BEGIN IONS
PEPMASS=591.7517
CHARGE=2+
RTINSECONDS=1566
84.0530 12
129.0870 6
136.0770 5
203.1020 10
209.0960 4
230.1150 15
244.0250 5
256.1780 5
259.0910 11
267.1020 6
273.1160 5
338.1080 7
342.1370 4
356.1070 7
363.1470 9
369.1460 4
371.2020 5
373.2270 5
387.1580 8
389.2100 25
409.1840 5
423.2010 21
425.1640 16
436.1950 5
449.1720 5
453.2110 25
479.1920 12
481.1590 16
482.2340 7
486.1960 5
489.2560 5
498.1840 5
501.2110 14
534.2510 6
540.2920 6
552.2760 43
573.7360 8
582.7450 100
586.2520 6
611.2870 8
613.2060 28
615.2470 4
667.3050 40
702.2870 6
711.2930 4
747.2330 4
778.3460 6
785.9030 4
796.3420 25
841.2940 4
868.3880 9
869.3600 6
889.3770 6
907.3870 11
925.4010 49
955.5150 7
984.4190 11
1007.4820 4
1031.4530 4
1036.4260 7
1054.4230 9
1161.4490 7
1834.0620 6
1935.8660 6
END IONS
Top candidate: QEEEDVRDY (high)
Modified residues: none; Matched intensity: 58%; Cleavages seen: 7 of 8; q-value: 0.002; Measured neutral mass: 1181.489 Da; Stretches of unproven order: R7-D8
Peak annotations:
453.21	y3+
552.28	y4+
667.31	y5+
796.34	y6+
925.40	y7+
1054.42	y8+
387.16	b3+
501.21	b8++
778.35	y6-H2O+
907.39	y7-H2O+
1036.43	y8-H2O+
369.15	b3-H2O+
498.18	b4-H2O+
613.21	b5-H2O+
868.39	b7-H2O+
869.36	b7-NH3+
230.12	a2+
582.75	precursor-H2O++
256.18	internal VR
259.09	internal EE
371.20	internal DVR
136.08	immonium Y

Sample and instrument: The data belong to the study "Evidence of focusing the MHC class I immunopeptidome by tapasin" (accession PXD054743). The biological source of the sample is Homo sapiens. The sample: strain: LCL 721.220; material: B-lymphoblast cell line; genotype: HLA-B*44:02 with tapasin; extract: MHC class I immunoaffinity purified peptides, acid eluted; fraction: 5. Sample preparation did not include digestion with a protease. Note that the instrument was TripleTOF 5600.